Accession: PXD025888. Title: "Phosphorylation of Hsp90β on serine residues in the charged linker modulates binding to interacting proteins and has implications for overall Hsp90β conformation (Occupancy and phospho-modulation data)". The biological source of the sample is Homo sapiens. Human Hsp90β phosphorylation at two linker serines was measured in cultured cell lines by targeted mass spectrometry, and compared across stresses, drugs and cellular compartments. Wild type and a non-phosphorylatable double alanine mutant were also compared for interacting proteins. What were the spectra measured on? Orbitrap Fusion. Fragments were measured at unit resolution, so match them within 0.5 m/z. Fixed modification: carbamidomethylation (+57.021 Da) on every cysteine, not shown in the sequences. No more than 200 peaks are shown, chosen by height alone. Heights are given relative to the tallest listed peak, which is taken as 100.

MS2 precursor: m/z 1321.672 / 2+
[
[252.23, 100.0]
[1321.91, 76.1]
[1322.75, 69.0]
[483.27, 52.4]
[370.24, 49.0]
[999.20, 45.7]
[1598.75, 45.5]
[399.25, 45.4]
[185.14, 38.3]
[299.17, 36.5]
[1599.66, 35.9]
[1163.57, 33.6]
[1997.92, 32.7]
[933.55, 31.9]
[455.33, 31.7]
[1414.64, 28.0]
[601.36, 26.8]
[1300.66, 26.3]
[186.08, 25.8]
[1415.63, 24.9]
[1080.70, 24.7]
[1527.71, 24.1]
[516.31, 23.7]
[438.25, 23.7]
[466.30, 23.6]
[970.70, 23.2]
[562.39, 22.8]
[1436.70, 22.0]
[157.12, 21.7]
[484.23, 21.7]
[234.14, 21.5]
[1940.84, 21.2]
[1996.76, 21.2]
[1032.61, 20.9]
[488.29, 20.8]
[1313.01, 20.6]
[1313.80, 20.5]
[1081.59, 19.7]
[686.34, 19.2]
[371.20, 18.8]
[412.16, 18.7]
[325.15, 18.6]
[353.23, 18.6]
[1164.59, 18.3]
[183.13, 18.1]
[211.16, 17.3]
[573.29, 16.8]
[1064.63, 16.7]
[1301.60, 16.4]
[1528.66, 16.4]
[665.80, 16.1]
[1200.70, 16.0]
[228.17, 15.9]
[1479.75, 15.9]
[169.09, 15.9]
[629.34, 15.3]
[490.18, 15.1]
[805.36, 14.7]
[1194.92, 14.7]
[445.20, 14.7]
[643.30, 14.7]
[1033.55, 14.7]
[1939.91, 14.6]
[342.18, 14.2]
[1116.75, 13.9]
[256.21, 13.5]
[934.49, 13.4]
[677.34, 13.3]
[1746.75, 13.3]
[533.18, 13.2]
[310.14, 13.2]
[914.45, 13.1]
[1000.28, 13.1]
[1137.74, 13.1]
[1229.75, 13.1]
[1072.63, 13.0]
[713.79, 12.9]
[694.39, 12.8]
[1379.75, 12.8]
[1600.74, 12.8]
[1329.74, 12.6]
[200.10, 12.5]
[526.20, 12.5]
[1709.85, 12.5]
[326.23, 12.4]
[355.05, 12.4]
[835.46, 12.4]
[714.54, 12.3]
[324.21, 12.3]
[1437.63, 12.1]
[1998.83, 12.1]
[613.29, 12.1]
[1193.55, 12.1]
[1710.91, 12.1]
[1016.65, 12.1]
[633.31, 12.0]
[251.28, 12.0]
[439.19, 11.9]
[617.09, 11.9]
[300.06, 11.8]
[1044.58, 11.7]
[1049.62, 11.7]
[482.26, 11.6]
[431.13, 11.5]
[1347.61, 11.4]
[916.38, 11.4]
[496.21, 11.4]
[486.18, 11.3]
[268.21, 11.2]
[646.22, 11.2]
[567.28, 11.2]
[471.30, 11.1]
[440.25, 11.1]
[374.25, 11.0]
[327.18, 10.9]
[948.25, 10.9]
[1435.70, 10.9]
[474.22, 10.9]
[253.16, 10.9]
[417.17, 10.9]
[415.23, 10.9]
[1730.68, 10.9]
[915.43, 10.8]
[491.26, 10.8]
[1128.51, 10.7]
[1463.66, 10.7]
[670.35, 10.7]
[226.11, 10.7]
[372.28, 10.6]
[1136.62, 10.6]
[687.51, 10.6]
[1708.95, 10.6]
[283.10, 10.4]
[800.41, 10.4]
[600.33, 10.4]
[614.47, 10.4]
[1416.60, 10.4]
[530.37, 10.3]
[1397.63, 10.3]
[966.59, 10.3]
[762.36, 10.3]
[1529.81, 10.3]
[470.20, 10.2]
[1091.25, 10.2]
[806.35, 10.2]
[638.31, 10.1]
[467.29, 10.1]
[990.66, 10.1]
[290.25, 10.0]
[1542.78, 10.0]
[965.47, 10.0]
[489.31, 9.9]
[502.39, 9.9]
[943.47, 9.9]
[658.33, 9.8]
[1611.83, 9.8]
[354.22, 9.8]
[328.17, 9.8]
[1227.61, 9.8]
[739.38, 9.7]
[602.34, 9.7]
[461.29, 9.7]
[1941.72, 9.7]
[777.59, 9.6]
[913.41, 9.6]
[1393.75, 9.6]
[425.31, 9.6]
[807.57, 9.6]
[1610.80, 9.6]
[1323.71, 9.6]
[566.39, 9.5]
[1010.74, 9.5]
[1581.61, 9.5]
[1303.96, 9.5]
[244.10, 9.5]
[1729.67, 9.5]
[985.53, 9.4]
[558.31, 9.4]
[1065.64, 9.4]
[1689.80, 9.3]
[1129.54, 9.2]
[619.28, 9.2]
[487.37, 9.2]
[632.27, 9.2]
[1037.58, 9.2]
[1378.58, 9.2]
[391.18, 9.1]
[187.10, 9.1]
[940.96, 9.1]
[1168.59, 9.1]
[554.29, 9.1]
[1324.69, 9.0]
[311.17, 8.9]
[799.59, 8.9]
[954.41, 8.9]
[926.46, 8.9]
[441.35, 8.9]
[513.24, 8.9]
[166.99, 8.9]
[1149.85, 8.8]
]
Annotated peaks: 157.12 (a2), 185.14 (b2), 228.17 (a3), 234.14 (y2-H2O), 252.23 (y2), 256.21 (b3), 342.18 (a4), 353.23 (b4-NH3), 370.24 (b4), 399.25 (y3), 455.33 (a5), 466.30 (b5-NH3), 467.29 (b5-NH3 13C), 483.27 (b5), 484.23 (b5 13C), 562.39 (y4), 629.34 (b6-NH3), 677.34 (y5), 686.34 (b7-NH3), 687.51 (b7-NH3 13C), 800.41 (b8), 805.36 (y6), 933.55 (y7), 934.49 (y7 13C), 999.20 (y17²⁺), 1032.61 (y8), 1033.55 (y8 13C), 1044.58 (b10), 1080.70 (y18²⁺), 1163.57 (y9), 1164.59 (y9 13C), 1229.75 (y21²⁺), 1300.66 (y10), 1301.60 (y10 13C), 1397.63 (y11-NH3), 1414.64 (y11), 1415.63 (y11 13C), 1479.75 (b14), 1527.71 (y12), 1528.66 (y12 13C), 1598.75 (y13), 1599.66 (y13 13C), 1610.80 (b15), 1611.83 (b15 13C), 1709.85 (b16), 1710.91 (b16 13C), 1939.91 (y16), 1940.84 (y16 13C)
Proposed sequence: AIANLYGPLMALNHMVQQDYFPK[Label:13C(6)15N(2)], probability 99%
Formula: C115[13C]6H184N28[15N]2O32S2 | Share of listed intensity explained: 36% | Backbone bonds with an ion: 19 of 22 | Observed mass: 2641.329 Da | Stretches of unproven order: A1-I2, L9-M10, P22-K23